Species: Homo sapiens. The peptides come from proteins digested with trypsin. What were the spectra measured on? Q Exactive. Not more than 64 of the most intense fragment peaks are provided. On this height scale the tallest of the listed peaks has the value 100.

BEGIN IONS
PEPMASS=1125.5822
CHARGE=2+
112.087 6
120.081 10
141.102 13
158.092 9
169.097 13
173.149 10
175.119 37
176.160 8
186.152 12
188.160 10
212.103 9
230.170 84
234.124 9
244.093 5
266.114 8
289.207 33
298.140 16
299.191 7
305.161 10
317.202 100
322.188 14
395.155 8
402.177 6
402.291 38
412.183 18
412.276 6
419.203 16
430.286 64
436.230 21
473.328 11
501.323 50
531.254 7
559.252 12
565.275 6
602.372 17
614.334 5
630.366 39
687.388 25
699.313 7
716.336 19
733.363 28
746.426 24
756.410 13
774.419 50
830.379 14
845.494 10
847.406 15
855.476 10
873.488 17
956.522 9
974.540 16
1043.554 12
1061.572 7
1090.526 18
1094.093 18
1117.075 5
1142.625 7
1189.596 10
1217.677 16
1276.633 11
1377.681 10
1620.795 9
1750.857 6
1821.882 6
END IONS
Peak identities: R-NH3 immonium at 112.087; F immonium at 120.081; int(PA-CO) at 141.102; y1-NH3+ at 158.092; int(PA) at 169.097; y1+ at 175.119; int(NP) at 212.103; intact tag at 230.170; int(EN) at 244.093; a1+ at 289.207; int(PAE) at 298.140; y2-NH3+ at 305.161; b1+ at 317.202; y2+ at 322.188; a2+ at 402.291; int(NPAE) at 412.183; b2-H2O+ at 412.276; y3-NH3+ at 419.203; b2+ at 430.286; y3+ at 436.230; a3+ at 473.328; b3+ at 501.323; int(PAENF) at 559.252; y4+ at 565.275; a4+ at 602.372; b4+ at 630.366; b5+ at 687.388; y6-NH3+ at 716.336; y6+ at 733.363; a6+ at 746.426; b6-H2O+ at 756.410; b6+ at 774.419; y7-NH3+ at 830.379; a7+ at 845.494; y7+ at 847.406; b7-H2O+ at 855.476; b7+ at 873.488; b8-H2O+ at 956.522; b8+ at 974.540; b9-H2O+ at 1043.554; b9+ at 1061.572; y10+ at 1090.526; parent-NH3++ at 1117.075; b10-H2O+ at 1142.625; y11+ at 1189.596; y12+ at 1276.633; y13+ at 1377.681; y16+ at 1620.795
Likeliest peptide: [TMT6plex]-SLAEGSVTSVGSVNPAENFR
Confidence: 0.99
Alternatives: n/a
Formula: C93[13C]4H157N26[15N]O34
Calculated mass: 2249.1491 Da
Precursor error: +0.3 ppm
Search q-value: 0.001
From protein: X-ray repair cross-complementing protein 5 (XRCC5, P13010)
Location: 580-599
Peptide ends: one end was not made by the enzyme
Order taken from the database: G11-V13, P15-A16